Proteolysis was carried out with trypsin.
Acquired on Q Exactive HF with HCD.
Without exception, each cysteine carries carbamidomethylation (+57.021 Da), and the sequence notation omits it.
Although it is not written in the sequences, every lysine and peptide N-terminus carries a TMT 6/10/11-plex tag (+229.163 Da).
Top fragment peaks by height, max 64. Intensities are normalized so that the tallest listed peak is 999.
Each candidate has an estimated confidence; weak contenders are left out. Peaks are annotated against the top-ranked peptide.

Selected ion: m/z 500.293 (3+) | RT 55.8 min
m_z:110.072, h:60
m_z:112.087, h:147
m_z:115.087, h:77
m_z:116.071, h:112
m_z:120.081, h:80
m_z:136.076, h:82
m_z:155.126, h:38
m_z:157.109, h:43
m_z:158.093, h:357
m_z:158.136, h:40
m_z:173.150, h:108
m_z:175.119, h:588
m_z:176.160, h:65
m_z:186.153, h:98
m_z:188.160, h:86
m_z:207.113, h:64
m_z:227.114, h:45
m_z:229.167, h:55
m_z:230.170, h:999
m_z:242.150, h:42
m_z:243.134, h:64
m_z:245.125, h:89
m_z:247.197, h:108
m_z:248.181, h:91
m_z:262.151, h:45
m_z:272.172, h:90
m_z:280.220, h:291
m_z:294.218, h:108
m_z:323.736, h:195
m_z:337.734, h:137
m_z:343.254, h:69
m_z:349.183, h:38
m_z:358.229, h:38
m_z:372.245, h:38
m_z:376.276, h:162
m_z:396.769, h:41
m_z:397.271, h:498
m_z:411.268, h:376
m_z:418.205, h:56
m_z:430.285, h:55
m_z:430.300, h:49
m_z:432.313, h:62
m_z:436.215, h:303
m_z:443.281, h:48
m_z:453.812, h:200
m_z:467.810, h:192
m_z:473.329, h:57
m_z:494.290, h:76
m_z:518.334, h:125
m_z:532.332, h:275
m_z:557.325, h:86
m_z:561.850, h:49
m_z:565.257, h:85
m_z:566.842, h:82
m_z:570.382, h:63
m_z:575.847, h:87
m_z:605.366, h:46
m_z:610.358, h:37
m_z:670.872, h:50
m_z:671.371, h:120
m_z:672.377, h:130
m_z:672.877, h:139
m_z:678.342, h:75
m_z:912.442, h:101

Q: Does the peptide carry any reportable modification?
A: No, none to report.

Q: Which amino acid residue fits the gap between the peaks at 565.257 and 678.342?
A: The distance between the peaks is 113.085, which fits the residue mass of leucine or isoleucine (L/I), 113.084.

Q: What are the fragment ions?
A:
175.12,y1 +R
262.15,y2 +S
349.18,y3 +S
436.22,y4 +S
565.26,y5 +E
678.34,y6 +L
912.44,y8 +SF
294.22,b1(2+) +K
337.73,b2(2+) +S
411.27,b3(2+) +F
467.81,b4(2+) +L
532.33,b5(2+) +E
575.85,b6(2+) +S
157.11,y1-H2O
158.09,y1-NH3
245.13,y2-NH3
418.21,y4-H2O
566.84,b6-H2O(2+)
610.36,b7-H2O(2+)
494.29,precursor-H2O(3+)
112.09,Imm-R-NH3
120.08,Imm-F
230.17,cleaved tag

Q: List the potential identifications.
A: KSFLESSSR, probability 99%

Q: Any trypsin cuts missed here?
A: missed=1; after K1.

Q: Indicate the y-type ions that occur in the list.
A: y1, y2, y3, y4, y5, y6 and y8.

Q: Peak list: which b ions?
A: b1, b2, b3, b4, b5 and b6.

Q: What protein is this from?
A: Uncharacterized protein (EMIHUDRAFT_437557, R1DS80), residues 112 to 120; it is shared, with other genes numbering 1.